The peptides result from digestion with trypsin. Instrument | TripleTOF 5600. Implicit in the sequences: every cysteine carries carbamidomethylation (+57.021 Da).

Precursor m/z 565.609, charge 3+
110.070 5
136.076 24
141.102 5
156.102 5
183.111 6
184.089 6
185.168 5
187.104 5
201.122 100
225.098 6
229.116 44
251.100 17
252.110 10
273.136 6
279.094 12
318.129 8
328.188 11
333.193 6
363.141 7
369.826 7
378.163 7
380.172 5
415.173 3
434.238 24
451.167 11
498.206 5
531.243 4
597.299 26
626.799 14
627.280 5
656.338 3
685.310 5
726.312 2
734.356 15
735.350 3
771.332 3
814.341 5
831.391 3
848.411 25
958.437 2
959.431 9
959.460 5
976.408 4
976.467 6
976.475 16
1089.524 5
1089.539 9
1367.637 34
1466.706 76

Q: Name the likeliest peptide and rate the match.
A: DLVDYIQNHYTASR - 0.99

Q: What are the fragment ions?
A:
imm. H 110.070
imm. Y 136.076
a2 201.122
b2 229.116
int. NH 252.110
b3 328.188
y3 333.193
int. NHY 415.173
y4 434.238
y5 597.299
y10^2+ 626.799
y6 734.356
y7 848.411
y8-H2O 958.437
y8-NH3 959.431
y8 976.467
y9 1089.539
y11 1367.637
y12 1466.706